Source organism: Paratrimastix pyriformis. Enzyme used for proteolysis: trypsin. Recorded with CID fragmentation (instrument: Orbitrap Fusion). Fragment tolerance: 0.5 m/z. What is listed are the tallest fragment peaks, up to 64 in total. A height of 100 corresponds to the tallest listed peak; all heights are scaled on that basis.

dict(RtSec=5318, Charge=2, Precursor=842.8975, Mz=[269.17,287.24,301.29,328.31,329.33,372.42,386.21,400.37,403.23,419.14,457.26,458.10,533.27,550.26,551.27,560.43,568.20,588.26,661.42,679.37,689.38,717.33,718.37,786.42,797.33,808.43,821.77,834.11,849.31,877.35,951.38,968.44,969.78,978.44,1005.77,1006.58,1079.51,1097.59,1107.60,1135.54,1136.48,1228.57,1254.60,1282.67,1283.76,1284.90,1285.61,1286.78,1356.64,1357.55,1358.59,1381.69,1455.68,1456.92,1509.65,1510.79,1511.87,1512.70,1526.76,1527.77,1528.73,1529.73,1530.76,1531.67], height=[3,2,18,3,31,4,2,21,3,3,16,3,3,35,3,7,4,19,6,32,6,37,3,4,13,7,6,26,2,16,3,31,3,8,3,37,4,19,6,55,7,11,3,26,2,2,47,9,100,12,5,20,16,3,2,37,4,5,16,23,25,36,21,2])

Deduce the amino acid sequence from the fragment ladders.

From precursor m/z 842.8975 and charge 2+, the neutral mass comes to 1683.780 Da.

y ladder from the C-terminus, baseline water + proton = 19.018:
y(n) 403.23: +384.21 = residues not identified by this step
y(n) 550.26: +147.03 = F
y(n) 679.37: +129.11 = E
y(n) 808.43: +129.06 = E
y(n) 968.44: +160.01 = C(+57.02)
y(n) 1097.59: +129.15 = E
y(n) 1228.57: +130.98 = M
y(n) 1285.61: +57.04 = G
y(n) 1356.64: +71.03 = A
From the final y ion to the full peptide (MH+): 328.15 = V with the terminal +229.16

b series from the N-terminal end, starting value H+ (1.007):
b1 329.33: +328.32 = V with the terminal +229.16
b2 400.37: +71.04 = A
b3 457.26: +56.89 = G
b4 588.26: +131.00 = M
b5 717.33: +129.07 = E
b6 877.35: +160.02 = C(+57.02)
b7 1006.58: +129.23 = E
b8 1135.54: +128.96 = E
b9 1282.67: +147.13 = F
b10 1381.69: +99.02 = V
b11 1510.79: +129.10 = E
Going from the last b ion to the whole peptide (MH+ minus water): 155.99 = R

We match the spectrum to [TMT6plex]-VAGMEC[Carbamidomethyl]EEFVER, calculated mass 1683.780 Da.

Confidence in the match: 99%
Labelled peaks: 287.24 (y2-NH3), 301.29 (a1), 329.33 (b1), 372.42 (a2), 386.21 (y3-NH3), 400.37 (b2), 403.23 (y3), 457.26 (b3), 458.10 (b3 isotope), 533.27 (y4-NH3), 550.26 (y4), 551.27 (y4 isotope), 560.43 (a4), 588.26 (b4), 661.42 (y5-H2O), 679.37 (y5), 689.38 (a5), 717.33 (b5), 718.37 (b5 isotope), 808.43 (y6), 834.11 (prec-H2O++), 877.35 (b6), 951.38 (y7-NH3), 968.44 (y7), 978.44 (a7), 1006.58 (b7), 1079.51 (y8-H2O), 1097.59 (y8), 1107.60 (a8), 1135.54 (b8), 1136.48 (b8 isotope), 1228.57 (y9), 1254.60 (a9), 1282.67 (b9), 1283.76 (b9 isotope), 1285.61 (y10), 1286.78 (y10 isotope), 1356.64 (y11), 1357.55 (y11 isotope), 1381.69 (b10), 1510.79 (b11), 1511.87 (b11 isotope)